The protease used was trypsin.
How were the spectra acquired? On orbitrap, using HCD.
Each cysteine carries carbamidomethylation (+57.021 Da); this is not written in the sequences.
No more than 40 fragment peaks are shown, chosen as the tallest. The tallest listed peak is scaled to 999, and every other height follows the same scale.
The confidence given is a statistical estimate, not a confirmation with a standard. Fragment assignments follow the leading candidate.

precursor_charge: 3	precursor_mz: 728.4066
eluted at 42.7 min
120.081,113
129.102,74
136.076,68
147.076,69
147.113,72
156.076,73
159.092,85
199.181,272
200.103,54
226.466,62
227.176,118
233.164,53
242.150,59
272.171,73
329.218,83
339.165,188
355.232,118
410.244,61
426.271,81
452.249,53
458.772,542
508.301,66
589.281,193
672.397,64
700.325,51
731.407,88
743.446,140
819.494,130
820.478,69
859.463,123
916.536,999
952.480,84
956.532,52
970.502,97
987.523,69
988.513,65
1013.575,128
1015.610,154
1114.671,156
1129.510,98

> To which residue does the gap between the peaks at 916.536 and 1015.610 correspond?
The peaks are 99.074 apart, matching valine (V) with residue mass 99.068.

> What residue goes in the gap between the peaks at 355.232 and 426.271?
With a residue mass of 71.037, alanine (A) matches the gap of 71.039.

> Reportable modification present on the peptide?
Negative.

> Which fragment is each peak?
  272.17 y2 +PR
  508.30 y4 +HV
  819.49 y7 +PLT
  410.24 y7²⁺
  916.54 y8 +P
  458.77 y8²⁺
  1015.61 y9 +V
  1114.67 y10 +V
  227.18 b2 +II
  355.23 b3 +Q
  426.27 b4 +A
  970.50 b9
  956.53 b18²⁺
  952.48 b9-H2O
  199.18 a2
  200.10 internal QA
  242.15 internal IQ

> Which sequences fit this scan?
IIQAVEDNSVVVPPLTHVPR (good)

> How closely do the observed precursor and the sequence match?
That is an error of -6.0 ppm, since the calculated m/z is 728.4109.

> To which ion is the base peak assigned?
The identity of the m/z 916.536 peak is y8: the last 8 residues (PPLTHVPR), charge 1+.